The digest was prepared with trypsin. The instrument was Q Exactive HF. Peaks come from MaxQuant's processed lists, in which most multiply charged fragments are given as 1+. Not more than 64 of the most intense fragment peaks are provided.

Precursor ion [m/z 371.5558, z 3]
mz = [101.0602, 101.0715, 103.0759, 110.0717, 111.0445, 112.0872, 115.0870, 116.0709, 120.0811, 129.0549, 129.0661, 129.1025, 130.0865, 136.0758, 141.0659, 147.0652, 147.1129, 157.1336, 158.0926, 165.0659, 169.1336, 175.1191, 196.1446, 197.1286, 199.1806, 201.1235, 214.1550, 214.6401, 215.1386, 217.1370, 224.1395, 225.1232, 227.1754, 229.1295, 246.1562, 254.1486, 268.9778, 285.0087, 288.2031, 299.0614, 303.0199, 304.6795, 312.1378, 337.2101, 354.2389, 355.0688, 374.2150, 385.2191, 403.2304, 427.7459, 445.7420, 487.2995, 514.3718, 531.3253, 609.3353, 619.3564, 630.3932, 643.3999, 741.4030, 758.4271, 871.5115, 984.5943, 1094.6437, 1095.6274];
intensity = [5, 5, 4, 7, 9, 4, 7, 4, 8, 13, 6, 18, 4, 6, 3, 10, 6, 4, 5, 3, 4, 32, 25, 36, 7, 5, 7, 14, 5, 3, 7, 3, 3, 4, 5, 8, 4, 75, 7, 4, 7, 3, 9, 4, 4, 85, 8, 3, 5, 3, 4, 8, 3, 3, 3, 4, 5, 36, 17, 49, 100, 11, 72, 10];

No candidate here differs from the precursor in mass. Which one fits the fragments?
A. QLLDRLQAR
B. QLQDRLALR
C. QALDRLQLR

The answer is A, QLLDRLQAR.

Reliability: 99%
Fragment assignments: 101.07 -> a_1 | 112.09 -> immonium R-NH3 | 158.09 -> y_1-NH3 | 175.12 -> y_1 | 214.16 -> a_2 | 224.14 -> b_2-H2O | 225.12 -> b_2-NH3 | 229.13 -> y_2-NH3 | 246.16 -> y_2 | 304.68 -> b_5-H2O++ | 374.22 -> y_3 | 385.22 -> internal-LDR | 427.75 -> y_7-NH3++ | 487.30 -> y_4 | 609.34 -> b_5-NH3 | 643.40 -> y_5 | 741.40 -> y_6-NH3 | 758.43 -> y_6 | 871.51 -> y_7 | 984.59 -> y_8